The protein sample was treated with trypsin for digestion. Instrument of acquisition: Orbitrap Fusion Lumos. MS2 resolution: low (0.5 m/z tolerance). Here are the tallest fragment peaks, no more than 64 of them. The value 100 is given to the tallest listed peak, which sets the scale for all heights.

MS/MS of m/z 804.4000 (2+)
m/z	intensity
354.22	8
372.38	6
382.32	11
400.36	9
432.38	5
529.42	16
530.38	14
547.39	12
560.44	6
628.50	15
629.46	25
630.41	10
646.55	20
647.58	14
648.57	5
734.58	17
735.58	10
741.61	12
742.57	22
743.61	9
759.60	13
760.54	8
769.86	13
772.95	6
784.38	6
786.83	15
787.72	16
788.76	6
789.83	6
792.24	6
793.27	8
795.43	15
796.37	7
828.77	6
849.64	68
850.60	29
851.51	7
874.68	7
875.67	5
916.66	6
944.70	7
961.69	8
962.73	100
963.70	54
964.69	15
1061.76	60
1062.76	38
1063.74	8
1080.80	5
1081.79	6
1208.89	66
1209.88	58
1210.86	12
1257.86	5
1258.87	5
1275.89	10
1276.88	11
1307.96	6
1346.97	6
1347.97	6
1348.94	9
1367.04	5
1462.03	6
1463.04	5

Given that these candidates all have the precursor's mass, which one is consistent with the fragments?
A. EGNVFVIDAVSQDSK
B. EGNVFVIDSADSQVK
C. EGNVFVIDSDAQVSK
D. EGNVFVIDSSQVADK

The answer is EGNVFVIDSSQVADK, option D. Matched b and y ions per candidate: 12 for A, 14 for B, 15 for C and 18 for D.

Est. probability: 0.99
Fragment assignments:
a(4)+: 372.38
b(4)-H2O+: 382.32
b(4)+: 400.36
y(4)+: 432.38
b(5)-H2O+: 529.42
b(5)+: 547.39
y(5)+: 560.44
b(6)-H2O+: 628.50
b(6)-NH3+: 629.46
b(6)-NH3+ iso1: 630.41
b(6)+: 646.55
y(6)+: 647.58
y(6)+ iso1: 648.57
y(7)+: 734.58
y(7)+ iso1: 735.58
b(7)-H2O+: 741.61
b(7)-NH3+: 742.57
b(7)-NH3+ iso1: 743.61
b(7)+: 759.60
b(7)+ iso1: 760.54
p-H2O++: 795.43
y(8)+: 849.64
y(8)+ iso1: 850.60
b(8)+: 874.68
b(8)+ iso1: 875.67
b(9)+: 961.69
y(9)+: 962.73
y(9)+ iso1: 963.70
y(10)+: 1061.76
y(10)+ iso1: 1062.76
y(11)+: 1208.89
y(11)+ iso1: 1209.88
b(12)-H2O+: 1257.86
b(12)-NH3+: 1258.87
b(12)+: 1275.89
y(12)+: 1307.96
b(13)+: 1346.97
b(13)+ iso1: 1347.97